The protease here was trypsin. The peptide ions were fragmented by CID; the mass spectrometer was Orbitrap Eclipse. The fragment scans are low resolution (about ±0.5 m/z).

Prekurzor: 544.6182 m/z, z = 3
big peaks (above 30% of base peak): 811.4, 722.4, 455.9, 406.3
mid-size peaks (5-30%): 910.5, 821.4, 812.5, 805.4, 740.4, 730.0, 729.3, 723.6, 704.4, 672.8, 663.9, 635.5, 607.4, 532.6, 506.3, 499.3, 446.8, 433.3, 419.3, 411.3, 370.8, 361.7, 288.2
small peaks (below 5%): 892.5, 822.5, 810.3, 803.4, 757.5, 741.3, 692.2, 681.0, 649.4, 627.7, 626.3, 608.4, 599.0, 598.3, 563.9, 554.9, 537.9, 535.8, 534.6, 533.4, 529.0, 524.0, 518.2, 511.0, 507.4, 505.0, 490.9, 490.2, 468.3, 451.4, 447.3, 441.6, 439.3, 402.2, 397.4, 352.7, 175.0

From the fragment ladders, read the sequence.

Precursor record: m/z 544.6182 | charge 3+ | neutral mass 1630.833 Da.

y-ion ladder, read starting at the C-terminus, from H2O plus a proton (19.018):
y2 288.2: +269.2 = a gap, perhaps L/I + R
y3 419.3: +131.1 = M
y4 506.3: +87.0 = S
y5 635.5: +129.2 = E
y? 821.4: +185.9 = a gap, perhaps W, or A + D, or E + G, or S + V
Delta (MH+ - last y): 810.4 = a gap, left open

Reading from the N-terminal end, the b series starts at a proton (1.007):
b1 468.3: +467.3 = Y with the terminal +304.21
b3 626.3: +158.0 = a gap, perhaps A + S, or G + T
b4 740.4: +114.1 = N
b5 811.4: +71.0 = A
b6 910.5: +99.1 = V

Across the two ladders, b 910.5 to the complement of y 635.5: 86.8 = S

Together the steps give (+304.21)-Y<158.0>NAVSESM<269.2>, with each open stretch written as its mass.

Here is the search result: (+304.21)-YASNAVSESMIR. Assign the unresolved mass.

AS weighs 158.069, for the gap of 158.0.
IR weighs 269.185, for the gap of 269.2.
Total: 1630.831 Da calculated, 1630.833 Da from the precursor.

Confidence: 99%
Labelled peaks: 288.2 = y2 +IR, 419.3 = y3 +M, 506.3 = y4 +S, 635.5 = y5 +E, 361.7 = y6^2+ +S, 821.4 = y7 +V, 411.3 = y7^2+, 468.3 = b1 +(+304.21)-Y, 626.3 = b3 +AS, 740.4 = b4 +N, 370.8 = b4^2+, 811.4 = b5 +A, 406.3 = b5^2+, 910.5 = b6 +V, 455.9 = b6^2+, 499.3 = b7^2+ +S, 563.9 = b8^2+ +E, 607.4 = b9^2+ +S, 729.3 = b11^2+ +MI, 704.4 = y6-18, 803.4 = y7-18, 663.9 = b10-18^2+, 722.4 = y6 or b4-18, 507.4 = y4 M+1, 741.3 = b4 M+1, 812.5 = b5 M+1, 822.5 = y7 M+1